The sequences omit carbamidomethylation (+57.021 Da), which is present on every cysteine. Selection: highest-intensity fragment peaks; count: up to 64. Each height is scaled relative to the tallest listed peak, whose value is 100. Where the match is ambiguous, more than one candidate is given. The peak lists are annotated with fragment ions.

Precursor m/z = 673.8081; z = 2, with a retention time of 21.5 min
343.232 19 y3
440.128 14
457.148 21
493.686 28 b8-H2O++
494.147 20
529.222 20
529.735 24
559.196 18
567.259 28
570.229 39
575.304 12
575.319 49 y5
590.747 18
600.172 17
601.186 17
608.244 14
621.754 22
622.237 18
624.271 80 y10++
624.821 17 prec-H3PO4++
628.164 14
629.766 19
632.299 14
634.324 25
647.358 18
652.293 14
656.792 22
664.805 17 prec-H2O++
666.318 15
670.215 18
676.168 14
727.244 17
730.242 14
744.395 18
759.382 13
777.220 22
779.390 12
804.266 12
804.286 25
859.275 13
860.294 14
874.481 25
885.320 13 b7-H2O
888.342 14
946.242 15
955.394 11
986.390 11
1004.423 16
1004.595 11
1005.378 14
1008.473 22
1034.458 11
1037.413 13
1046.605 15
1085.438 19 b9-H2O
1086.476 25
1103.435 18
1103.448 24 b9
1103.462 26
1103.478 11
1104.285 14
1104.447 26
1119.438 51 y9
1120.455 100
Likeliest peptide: VKGEY[Phospho]DMTVPK (prob. 99%)
Mods: phosphorylation on Y5
Chemical formula: C56H92N13O21PS
Error: +2.0 ppm
Intensity explained: 23%
Bond coverage: 5 of 10
Observed mass: 1345.602 Da
Residues whose order the peaks leave open: G3-D6, M7-T8, P10-K11

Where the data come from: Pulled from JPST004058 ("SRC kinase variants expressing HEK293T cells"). Organism: Homo sapiens. Recorded for this sample: strain: HEK293T; material: cell lysate; extract: TiO2 phosphopeptide enrichment. The protease here was trypsin.